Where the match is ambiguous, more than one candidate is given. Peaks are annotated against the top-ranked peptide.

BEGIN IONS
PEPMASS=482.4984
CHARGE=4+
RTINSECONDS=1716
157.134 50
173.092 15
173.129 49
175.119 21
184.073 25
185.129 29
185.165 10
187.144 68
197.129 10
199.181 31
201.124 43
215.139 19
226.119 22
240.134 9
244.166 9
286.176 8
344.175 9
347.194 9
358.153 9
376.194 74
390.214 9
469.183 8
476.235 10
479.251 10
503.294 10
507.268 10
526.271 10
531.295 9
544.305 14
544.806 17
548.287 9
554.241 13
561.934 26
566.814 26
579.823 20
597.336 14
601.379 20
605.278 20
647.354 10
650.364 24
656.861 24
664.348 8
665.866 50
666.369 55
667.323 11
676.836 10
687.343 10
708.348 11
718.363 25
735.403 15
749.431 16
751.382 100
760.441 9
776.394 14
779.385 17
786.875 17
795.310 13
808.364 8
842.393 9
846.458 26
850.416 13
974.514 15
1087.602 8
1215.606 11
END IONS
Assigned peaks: 390.21 is y3 +WGK; 647.35 is y5 +KE; 776.39 is y6 +E; 1215.61 is y10; 676.84 is y11++ +H; 786.88 is y13++ +GY; 842.39 is y14-NH3++; 199.18 is a2
First choice: LLQGYHPNDIEKEWGK
Certainty: probable, 90%
Bond coverage: 6 of 15 | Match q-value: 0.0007
Probably mixed in: LATALQKLEEAEK, 3+, precursor 481.94. Ions: 185.13 is b2; 286.18 is b3; 347.19 is y3; 476.24 is y4; 605.28 is y5; 718.36 is y6; 846.46 is y7; 974.51 is y8; 1087.60 is y9

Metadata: The specimen is from Homo sapiens. Sample conditions: material: gel band of OGT protein; extract: SDS-PAGE in-gel trypsin digest. Enzyme: trypsin. Spectra were acquired by HCD fragmentation; the instrument was Orbitrap Fusion Lumos.